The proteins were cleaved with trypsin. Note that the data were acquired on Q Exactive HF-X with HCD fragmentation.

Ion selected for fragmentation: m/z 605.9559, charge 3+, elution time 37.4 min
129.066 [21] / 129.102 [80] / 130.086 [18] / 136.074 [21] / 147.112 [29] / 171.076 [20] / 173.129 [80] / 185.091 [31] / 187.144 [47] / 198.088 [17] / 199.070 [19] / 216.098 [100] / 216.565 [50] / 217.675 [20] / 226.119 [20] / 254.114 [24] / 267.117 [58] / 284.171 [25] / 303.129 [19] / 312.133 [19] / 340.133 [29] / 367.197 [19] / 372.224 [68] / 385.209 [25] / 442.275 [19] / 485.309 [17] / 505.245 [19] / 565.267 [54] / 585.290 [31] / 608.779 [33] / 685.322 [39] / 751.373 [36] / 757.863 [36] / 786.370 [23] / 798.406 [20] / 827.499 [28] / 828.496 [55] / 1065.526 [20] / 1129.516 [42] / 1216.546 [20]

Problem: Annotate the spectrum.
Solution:
147.112	y1
284.171	y2
685.322	y6
798.406	y7
1129.516	y10
565.267	y10^2+
1216.546	y11
608.779	y11^2+
505.245	y14^3+
216.098	b2
303.129	b3
129.102	y1-H2O
130.086	y1-NH3
1065.526	y10-CH4SO
198.088	b2-H2O
199.070	b2-NH3
385.209	internal-SPSI

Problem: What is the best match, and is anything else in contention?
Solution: TNSPSISPSM[Oxidation]LSNAEHK
Posterior probability: 0.99